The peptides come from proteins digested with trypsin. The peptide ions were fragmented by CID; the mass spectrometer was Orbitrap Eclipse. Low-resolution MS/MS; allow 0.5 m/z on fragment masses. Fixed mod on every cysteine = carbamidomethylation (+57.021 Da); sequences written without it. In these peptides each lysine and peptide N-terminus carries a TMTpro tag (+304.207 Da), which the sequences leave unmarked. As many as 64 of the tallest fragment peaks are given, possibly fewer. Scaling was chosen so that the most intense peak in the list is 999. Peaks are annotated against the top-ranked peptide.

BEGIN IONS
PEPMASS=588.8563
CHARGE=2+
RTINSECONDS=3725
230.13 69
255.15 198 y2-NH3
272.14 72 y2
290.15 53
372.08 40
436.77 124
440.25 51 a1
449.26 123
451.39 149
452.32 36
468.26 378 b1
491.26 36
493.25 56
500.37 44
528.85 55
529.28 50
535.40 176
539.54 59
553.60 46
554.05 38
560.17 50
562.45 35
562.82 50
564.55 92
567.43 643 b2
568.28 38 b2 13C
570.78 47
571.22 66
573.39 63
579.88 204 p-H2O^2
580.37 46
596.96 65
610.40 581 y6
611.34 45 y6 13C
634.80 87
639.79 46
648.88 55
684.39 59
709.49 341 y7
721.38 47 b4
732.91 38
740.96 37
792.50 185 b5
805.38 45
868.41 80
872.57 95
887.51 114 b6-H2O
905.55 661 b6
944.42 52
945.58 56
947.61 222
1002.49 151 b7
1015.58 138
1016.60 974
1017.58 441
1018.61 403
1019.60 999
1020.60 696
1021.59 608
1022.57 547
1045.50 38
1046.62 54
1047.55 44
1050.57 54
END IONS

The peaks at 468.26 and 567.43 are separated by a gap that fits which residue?
Gap 99.17: valine (V), residue mass 99.07.

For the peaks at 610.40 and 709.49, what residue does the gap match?
Observed 99.09, residue mass 99.07, matched to valine (V).

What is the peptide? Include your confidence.
YVPGALPR (0.99)

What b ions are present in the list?
b1, b2, b4, b5, b6 and b7.

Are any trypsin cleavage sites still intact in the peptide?
There are none.